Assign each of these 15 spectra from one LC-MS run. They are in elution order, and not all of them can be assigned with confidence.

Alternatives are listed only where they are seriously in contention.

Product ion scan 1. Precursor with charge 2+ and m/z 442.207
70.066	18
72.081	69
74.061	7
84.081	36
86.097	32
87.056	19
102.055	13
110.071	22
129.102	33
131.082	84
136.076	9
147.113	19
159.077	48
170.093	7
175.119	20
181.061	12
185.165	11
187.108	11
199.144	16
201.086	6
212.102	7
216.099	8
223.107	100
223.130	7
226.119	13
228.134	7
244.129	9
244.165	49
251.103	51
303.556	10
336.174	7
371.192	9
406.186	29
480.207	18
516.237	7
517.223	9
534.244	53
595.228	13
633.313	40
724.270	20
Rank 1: SYVQGC[+71.0371]R
Estimated confidence: favoured
Close rivals: n/a
Annotated peaks: {"imm V": 72.081, "imm Y": 136.076, "y1": 175.119, "a2": 223.107, "b2": 251.103, "y3": 406.186, "y4-18": 516.237, "y4-17": 517.223, "y4": 534.244, "y5": 633.313}

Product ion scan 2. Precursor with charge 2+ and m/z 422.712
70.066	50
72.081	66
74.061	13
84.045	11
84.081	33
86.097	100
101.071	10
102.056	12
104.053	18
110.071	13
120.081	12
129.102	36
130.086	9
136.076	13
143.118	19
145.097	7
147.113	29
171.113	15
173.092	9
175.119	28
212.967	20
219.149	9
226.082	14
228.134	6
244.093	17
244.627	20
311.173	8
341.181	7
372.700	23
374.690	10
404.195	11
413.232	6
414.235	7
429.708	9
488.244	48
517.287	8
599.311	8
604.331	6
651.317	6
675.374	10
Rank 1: unassigned

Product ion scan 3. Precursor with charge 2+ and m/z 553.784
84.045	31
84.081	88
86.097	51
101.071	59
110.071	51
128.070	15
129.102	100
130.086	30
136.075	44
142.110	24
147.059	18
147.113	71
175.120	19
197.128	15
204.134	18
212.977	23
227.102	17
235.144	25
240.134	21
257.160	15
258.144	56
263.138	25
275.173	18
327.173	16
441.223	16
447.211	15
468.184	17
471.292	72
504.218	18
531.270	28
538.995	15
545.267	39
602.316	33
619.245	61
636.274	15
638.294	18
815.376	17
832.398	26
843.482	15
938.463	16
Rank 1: KETWC[+71.0371]LAGK
Estimated confidence: favoured
Close rivals: n/a
Annotated peaks: {"imm E-18": 84.045, "imm K-17": 84.081, "imm L/I": 86.097, "y1-18": 129.102, "y1-17": 130.086, "y1": 147.113, "y2": 204.134, "b2-18": 240.134, "y3-18": 257.160, "b2": 258.144, "y3": 275.173, "b4": 545.267, "b6-17": 815.376, "b6": 832.398}

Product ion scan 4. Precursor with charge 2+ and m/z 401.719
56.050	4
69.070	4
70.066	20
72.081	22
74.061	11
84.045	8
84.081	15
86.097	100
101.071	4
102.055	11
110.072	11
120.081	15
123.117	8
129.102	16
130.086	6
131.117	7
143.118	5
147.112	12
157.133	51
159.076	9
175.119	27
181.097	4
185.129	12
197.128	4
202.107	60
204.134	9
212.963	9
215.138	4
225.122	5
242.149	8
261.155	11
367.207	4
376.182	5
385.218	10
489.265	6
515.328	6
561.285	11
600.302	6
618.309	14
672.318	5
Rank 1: AIEIDNK
Estimated confidence: probable
Close rivals: n/a
Chemical formula: C34H59N9O13; Backbone bonds with an ion: 5 of 6; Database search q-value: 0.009; Stretches of unproven order: A1-I2
Annotated peaks: {"imm E-18": 84.045, "imm K-17": 84.081, "imm L/I": 86.097, "imm E": 102.055, "y1-18": 129.102, "y1-17": 130.086, "y1": 147.112, "a2": 157.133, "b2": 185.129, "y2": 261.155, "y3": 376.182, "y4": 489.265, "y5-18": 600.302, "y5": 618.309}

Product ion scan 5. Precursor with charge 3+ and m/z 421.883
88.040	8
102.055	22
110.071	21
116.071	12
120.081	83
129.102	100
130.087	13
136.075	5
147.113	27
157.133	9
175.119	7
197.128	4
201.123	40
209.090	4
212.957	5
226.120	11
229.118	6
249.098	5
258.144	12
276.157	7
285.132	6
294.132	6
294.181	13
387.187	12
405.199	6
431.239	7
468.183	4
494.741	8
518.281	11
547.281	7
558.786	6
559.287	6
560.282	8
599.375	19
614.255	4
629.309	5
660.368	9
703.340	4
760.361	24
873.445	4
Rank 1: no reliable match

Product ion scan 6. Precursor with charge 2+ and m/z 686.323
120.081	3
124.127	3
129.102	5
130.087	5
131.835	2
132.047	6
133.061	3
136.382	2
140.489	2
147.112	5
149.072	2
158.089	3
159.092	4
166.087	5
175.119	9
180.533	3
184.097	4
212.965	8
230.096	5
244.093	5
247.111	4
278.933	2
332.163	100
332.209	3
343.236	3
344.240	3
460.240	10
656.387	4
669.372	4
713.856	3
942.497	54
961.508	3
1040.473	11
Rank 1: no reliable match

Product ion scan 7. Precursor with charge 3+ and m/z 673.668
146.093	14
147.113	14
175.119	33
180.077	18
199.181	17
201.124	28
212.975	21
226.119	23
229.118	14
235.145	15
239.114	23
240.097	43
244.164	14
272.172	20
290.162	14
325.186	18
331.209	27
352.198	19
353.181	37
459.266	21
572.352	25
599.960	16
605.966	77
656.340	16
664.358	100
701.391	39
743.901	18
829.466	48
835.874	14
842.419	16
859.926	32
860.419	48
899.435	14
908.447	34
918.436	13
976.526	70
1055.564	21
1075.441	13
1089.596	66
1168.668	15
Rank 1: no reliable match
Part of the spectrum fits: QQLFQELQGVR, 2+, precursor 673.37. Ions: y1 175.119, y3 331.209, y4 459.266, y5 572.352, y6 701.391, y8 976.526

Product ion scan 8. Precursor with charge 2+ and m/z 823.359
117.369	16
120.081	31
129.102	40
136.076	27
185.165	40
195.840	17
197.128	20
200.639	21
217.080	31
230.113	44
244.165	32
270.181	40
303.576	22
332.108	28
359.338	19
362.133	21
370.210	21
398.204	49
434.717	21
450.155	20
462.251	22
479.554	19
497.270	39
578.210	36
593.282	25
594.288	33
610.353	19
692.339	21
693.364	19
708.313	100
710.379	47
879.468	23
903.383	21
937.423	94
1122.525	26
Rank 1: no peptide assigned

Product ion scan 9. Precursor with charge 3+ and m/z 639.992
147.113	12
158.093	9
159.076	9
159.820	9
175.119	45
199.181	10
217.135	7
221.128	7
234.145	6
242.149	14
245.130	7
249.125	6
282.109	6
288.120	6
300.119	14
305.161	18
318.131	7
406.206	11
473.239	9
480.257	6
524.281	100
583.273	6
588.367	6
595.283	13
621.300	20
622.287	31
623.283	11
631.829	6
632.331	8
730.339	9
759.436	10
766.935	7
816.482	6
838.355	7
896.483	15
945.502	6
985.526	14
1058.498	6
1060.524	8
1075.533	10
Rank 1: LQDEPFLDNSGNIQLSK
Estimated confidence: probable
Close rivals: n/a
Chemical formula: C83H132N22O30; Backbone bonds with an ion: 8 of 16; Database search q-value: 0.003; Stretches of unproven order: L1-Q2, D3-P5, D8-S10, G11-N12, I13-L15
Annotated peaks: {"y1": 147.113, "y2": 234.145, "b2": 242.149, "b5": 583.273, "y5": 588.367, "b6": 730.339, "y7": 759.436, "y10-17": 1058.498, "y10": 1075.533}

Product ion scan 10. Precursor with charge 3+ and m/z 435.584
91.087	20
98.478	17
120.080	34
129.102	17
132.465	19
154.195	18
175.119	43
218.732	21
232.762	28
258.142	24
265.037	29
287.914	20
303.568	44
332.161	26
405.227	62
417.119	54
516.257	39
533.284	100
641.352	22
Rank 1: none found

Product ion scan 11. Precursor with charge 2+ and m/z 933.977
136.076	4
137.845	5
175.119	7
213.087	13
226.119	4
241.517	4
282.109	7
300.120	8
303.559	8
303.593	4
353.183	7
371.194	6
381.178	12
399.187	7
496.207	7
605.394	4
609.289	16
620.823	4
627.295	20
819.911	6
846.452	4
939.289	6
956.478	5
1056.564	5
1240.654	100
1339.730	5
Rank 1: LDPDSVPSPIQVIESDR
Estimated confidence: probable
Close rivals: n/a
Chemical formula: C80H131N21O30; Backbone bonds with an ion: 5 of 16; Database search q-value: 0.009; Stretches of unproven order: L1-D2, P3-S5, P7-S8, P9-D16
Annotated peaks: {"y1": 175.119, "int(DP)": 213.087, "int(PDS-18)": 282.109, "int(PDS)": 300.120, "int(SVPS)": 371.194, "int(PDSV)": 399.187, "b6-18": 609.289, "y11(2+)": 620.823, "b6": 627.295, "y15(2+)": 819.911, "y9": 1056.564, "y11": 1240.654, "y12": 1339.730}

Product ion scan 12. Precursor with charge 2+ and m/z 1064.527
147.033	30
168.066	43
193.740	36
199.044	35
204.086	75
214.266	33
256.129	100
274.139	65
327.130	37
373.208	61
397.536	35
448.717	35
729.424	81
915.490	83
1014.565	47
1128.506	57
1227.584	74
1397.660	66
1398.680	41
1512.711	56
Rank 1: none found

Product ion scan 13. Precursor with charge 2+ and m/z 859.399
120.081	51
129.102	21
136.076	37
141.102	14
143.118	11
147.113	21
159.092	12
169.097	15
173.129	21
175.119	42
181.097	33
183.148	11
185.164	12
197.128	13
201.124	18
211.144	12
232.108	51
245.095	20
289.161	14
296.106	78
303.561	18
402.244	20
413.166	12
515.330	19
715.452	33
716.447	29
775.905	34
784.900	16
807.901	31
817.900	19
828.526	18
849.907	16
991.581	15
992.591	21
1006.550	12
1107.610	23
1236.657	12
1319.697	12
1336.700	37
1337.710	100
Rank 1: no reliable match

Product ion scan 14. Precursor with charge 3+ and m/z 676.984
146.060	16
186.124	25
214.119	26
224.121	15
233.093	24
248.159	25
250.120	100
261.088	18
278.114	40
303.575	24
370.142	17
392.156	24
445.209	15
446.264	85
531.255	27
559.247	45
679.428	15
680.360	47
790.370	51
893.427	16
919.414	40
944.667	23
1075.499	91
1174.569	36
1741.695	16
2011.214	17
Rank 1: not identified
Part of the spectrum fits: NYNVDFTVGVEFEEHTK, 3+, precursor 676.65. Ions: y2 248.159, b2 278.114, b3 392.156, y6 790.370, y7 919.414, y9 1075.499, y10 1174.569

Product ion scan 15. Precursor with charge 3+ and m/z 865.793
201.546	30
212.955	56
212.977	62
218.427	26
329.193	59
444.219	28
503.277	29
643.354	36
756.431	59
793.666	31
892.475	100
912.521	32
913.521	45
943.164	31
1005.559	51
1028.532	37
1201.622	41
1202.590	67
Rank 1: unidentified

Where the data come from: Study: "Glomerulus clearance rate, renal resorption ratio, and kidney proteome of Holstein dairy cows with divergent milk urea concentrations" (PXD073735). The sample material stems from Bos taurus. Digestion: trypsin. The mass spectrometer was Q Exactive HF.